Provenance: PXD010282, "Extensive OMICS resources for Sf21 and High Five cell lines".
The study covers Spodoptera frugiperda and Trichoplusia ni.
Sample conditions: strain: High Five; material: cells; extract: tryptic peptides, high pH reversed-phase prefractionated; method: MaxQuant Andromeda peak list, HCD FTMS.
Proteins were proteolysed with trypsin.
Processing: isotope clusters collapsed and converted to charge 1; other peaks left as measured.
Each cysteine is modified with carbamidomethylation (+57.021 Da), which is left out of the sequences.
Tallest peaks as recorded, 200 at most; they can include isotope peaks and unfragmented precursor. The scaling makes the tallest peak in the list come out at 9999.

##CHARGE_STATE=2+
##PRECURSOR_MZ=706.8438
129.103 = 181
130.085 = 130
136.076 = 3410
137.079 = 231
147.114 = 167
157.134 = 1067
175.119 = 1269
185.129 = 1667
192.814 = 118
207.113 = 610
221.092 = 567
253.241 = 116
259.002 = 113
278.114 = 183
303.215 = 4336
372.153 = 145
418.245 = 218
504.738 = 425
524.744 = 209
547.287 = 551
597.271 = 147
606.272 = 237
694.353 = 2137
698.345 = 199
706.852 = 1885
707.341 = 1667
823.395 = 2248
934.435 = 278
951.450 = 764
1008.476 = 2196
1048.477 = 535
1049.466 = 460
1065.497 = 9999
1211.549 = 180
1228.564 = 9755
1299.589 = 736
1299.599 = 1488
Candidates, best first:
1. LAYGGQEFEDKR, probability 0.99
Chemical formula: C62H93N17O21
Error: -0.1 ppm
Share of listed intensity explained: 87%
Cleavages seen: 11 of 11
Protein: glutathione transferase (LOC113497263, A0A7E5VWQ0)
Location: 22-33
Organism: Trichoplusia ni
Peptide ends: one end was not made by the enzyme
Order taken from the database: none
Fragment matches:
1065.497  y9
1228.564  y10
303.215  y2
136.076  immonium Y
823.395  y6
1008.476  y8
694.353  y5
185.129  b2
1299.599  y11
175.119  y1
157.134  a2
951.450  y7
221.092  int YG
547.287  y4
1048.477  y9-NH3
504.738  y8++
934.435  y7-NH3
606.272  y10-NH3++
137.079  immonium Y M+1
418.245  y3
524.744  y9-NH3++
278.114  int YGG
1211.549  y10-NH3
372.153  int GGQE